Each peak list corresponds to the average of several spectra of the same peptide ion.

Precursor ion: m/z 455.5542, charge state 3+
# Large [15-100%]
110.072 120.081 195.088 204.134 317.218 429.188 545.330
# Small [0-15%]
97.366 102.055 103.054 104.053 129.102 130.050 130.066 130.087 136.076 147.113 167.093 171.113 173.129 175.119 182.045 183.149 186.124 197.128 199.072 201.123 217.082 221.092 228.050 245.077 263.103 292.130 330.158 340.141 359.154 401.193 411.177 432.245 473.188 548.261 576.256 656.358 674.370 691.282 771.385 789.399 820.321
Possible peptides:
1. HGYAFN[Deamidated]ELDLGK 99%
Elemental formula: C62H89N15O20
Monoisotopic mass: 1363.6408 Da
Source protein: Macrodomain Ori protein (maoP, P0ADN2)
Residues: 38-49
Explained peaks:
102.055 imm(E)
110.072 imm(H)
120.081 imm(F)
129.102 y1-H2O
130.087 y1-NH3
136.076 imm(Y)
147.113 y1
167.093 a2
171.113 int. LG
186.124 y2-H2O
195.088 b2
204.134 y2
217.082 int. N[Deamidated]E-CO
221.092 int. GY
245.077 int. N[Deamidated]E
263.103 int. FN[Deamidated]
292.130 int. GYA
317.218 y3
330.158 a3
340.141 b3-H2O
401.193 a4
411.177 b4-H2O
429.188 b4
432.245 y4
473.188 int. N[Deamidated]ELD
545.330 y5
548.261 a5
576.256 b5
656.358 y6-H2O
674.370 y6
691.282 b6
771.385 y7-H2O
789.399 y7
820.321 b7

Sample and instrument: The biological material was derived from Escherichia coli. Precursors were fragmented using HCD.